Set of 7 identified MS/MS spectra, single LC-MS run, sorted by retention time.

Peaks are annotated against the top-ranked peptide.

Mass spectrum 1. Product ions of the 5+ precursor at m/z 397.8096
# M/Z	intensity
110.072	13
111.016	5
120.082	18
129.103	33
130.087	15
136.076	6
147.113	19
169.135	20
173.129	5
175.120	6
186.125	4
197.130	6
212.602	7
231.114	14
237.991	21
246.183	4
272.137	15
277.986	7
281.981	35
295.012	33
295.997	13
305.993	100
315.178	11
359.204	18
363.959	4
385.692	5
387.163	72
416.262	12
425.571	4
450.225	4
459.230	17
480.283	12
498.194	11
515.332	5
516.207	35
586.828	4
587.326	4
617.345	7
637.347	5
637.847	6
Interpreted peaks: 110.072 -> imm(H), 120.082 -> imm(F), 129.103 -> y1-H2O, 130.087 -> y1-NH3, 147.113 -> y1, 197.130 -> y3++, 246.183 -> y2, 272.137 -> b2, 387.163 -> b3, 480.283 -> y4, 498.194 -> b4-H2O, 516.207 -> b4, 586.828 -> y10++, 587.326 -> y10++ 13C, 617.345 -> y5, 637.347 -> y11++, 637.847 -> y11++ 13C
Candidate: RDDEPVTGKQELHSFVK
Estimated probability: 99%
Bonds covered: 10 of 16
Organism: Homo sapiens

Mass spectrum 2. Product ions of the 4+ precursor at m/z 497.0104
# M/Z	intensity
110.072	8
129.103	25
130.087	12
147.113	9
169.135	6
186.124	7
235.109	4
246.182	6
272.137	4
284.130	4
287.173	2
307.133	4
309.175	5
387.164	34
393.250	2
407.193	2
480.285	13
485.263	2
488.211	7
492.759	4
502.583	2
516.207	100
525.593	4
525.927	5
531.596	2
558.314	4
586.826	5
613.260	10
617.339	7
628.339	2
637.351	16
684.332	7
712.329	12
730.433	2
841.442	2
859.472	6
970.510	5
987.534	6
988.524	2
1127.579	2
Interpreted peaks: 110.072 -> imm(H), 129.103 -> y1-H2O, 130.087 -> y1-NH3, 147.113 -> y1, 186.124 -> internal GK, 235.109 -> internal SF, 246.182 -> y2, 272.137 -> b2, 287.173 -> internal TGK, 307.133 -> b5++, 309.175 -> y5++, 387.164 -> b3, 393.250 -> y3, 407.193 -> b7++, 480.285 -> y4, 485.263 -> y8-H2O++, 488.211 -> a4, 492.759 -> precursor-NH3++++, 502.583 -> b13+++, 516.207 -> b4, 531.596 -> b14+++, 558.314 -> y9++, 586.826 -> y10++, 613.260 -> b5, 617.339 -> y5, 628.339 -> y11-H2O++, 637.351 -> y11++, 684.332 -> a6, 712.329 -> b6, 730.433 -> y6, 859.472 -> y7, 970.510 -> y8-NH3, 987.534 -> y8
Candidate: RDDEPVTGKQELHSFVK
Estimated probability: 99%
Bonds covered: 15 of 16
Organism: Homo sapiens

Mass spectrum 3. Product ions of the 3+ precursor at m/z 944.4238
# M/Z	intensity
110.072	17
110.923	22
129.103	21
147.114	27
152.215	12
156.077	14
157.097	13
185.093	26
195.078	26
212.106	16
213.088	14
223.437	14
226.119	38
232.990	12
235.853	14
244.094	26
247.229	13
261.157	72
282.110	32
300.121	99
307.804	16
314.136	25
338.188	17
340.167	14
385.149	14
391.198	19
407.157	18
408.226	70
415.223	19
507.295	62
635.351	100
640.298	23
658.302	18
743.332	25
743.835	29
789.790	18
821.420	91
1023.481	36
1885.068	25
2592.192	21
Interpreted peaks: 129.103 -> y1-H2O, 147.114 -> y1, 157.097 -> internal PS-CO, 185.093 -> internal PS, 244.094 -> internal DQ, 261.157 -> y2, 282.110 -> internal PSD-H2O, 300.121 -> internal PSD, 314.136 -> internal EPS, 391.198 -> y3-NH3, 408.226 -> y3, 415.223 -> b4, 507.295 -> y4, 635.351 -> y6, 640.298 -> b6-H2O, 658.302 -> b6, 743.332 -> y14++, 743.835 -> y14++ 13C, 821.420 -> y8, 1023.481 -> y10
Candidate: VSLDQDVETETEPSDYSN[Deamidated]GEGAVFNK
Estimated probability: 90%
Bonds covered: 10 of 25
Organism: Homo sapiens

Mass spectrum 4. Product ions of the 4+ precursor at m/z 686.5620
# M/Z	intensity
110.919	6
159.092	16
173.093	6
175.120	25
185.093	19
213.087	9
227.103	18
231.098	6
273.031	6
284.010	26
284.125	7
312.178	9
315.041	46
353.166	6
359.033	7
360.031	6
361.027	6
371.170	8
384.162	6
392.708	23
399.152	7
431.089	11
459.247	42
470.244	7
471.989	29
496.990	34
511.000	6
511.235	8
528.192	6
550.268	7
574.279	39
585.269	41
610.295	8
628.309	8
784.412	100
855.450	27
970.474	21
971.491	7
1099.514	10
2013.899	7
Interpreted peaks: 159.092 -> imm(W), 173.093 -> internal TA, 175.120 -> y1, 185.093 -> internal SP, 213.087 -> internal DP, 227.103 -> internal PE, 231.098 -> internal ET, 284.125 -> internal PEG, 312.178 -> y2, 371.170 -> internal PSW, 392.708 -> y6++, 399.152 -> internal DPEG, 459.247 -> y3, 470.244 -> internal PSWV, 511.235 -> b5-H2O, 550.268 -> y9++, 574.279 -> y4, 585.269 -> internal PSWVD, 610.295 -> b6-H2O, 628.309 -> b6, 784.412 -> y6, 855.450 -> y7, 970.474 -> y8, 1099.514 -> y9
Candidate: ASPSWVDPEGETAESTEDAPLDFHR
Estimated probability: 90%
Bonds covered: 9 of 24
Organism: Homo sapiens

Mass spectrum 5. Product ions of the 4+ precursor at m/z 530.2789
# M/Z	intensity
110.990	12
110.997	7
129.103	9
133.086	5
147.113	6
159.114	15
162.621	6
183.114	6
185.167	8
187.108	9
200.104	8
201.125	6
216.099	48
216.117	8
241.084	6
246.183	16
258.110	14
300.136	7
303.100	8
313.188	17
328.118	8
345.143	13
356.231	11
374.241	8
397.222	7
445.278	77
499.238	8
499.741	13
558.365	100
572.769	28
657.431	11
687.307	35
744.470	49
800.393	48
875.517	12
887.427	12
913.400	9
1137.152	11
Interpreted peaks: 129.103 -> y1-H2O, 147.113 -> y1, 159.114 -> internal SV-CO, 183.114 -> internal LS-H2O, 187.108 -> internal SV, 200.104 -> internal AQ, 201.125 -> internal LS, 216.099 -> b2, 246.183 -> y2, 258.110 -> internal QE, 313.188 -> internal IAQ, 345.143 -> internal SQE, 356.231 -> y3-H2O, 374.241 -> y3, 445.278 -> y4, 499.238 -> b9-H2O++, 558.365 -> y5, 572.769 -> b10++, 657.431 -> y6, 687.307 -> b6, 744.470 -> y7, 800.393 -> b7, 875.517 -> y8, 887.427 -> b8
Candidate: SQDREALSQEVMSVIAQVK
Estimated probability: 99%
Bonds covered: 13 of 18
Organism: Homo sapiens

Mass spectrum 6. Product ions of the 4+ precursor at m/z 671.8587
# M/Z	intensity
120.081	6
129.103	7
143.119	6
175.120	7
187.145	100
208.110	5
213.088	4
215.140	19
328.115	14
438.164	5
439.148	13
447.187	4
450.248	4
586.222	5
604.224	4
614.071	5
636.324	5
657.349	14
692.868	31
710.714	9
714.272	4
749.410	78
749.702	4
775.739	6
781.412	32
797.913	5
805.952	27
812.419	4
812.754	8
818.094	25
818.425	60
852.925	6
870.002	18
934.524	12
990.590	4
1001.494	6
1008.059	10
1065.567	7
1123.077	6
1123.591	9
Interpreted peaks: 120.081 -> imm(F), 175.120 -> y1, 187.145 -> a2, 213.088 -> internal PD, 215.140 -> b2, 328.115 -> internal PDD, 450.248 -> y3, 604.224 -> internal PDDFE, 657.349 -> y10++, 692.868 -> y11++, 710.714 -> y17+++, 749.410 -> y5, 781.412 -> y19+++, 805.952 -> y13++, 870.002 -> y14++, 934.524 -> y15++, 1001.494 -> y7, 1008.059 -> y16++, 1065.567 -> y17++, 1123.077 -> y18++
Candidate: TLQPDDFEKLLAGVRHDWLFQR
Estimated probability: 99%
Bonds covered: 14 of 21
Organism: Homo sapiens

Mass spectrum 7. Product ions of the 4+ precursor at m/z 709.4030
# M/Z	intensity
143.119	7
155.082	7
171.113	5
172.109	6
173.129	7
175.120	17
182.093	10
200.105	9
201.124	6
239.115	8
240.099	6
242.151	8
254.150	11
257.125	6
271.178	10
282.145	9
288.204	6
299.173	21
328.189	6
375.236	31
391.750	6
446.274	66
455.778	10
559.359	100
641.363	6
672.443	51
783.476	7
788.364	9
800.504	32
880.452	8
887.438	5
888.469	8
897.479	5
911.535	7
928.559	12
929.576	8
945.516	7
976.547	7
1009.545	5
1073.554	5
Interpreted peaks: 143.119 -> internal AV-CO, 155.082 -> internal GP, 171.113 -> internal AV, 172.109 -> a2, 173.129 -> internal SL-CO, 175.120 -> y1, 182.093 -> b2-H2O, 200.105 -> b2, 201.124 -> internal SL, 242.151 -> internal LQ, 254.150 -> internal VGP, 257.125 -> internal QQ, 271.178 -> a3, 282.145 -> b3-NH3, 288.204 -> y2, 299.173 -> b3, 328.189 -> internal DVI, 375.236 -> y3, 391.750 -> y7-H2O++, 446.274 -> y4, 455.778 -> y8-H2O++, 559.359 -> y5, 672.443 -> y6, 783.476 -> y7-NH3, 800.504 -> y7, 888.469 -> b18-H2O++, 897.479 -> b18++, 911.535 -> y8-NH3, 928.559 -> y8, 1009.545 -> b20-NH3++
Candidate: QAVGPEDKTNLKDVIGAGLQQLLASLR
Estimated probability: 90%
Bonds covered: 11 of 26
Organism: Homo sapiens

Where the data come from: The sample material stems from Homo sapiens. The sample was digested using trypsin. Fragmentation was done with HCD.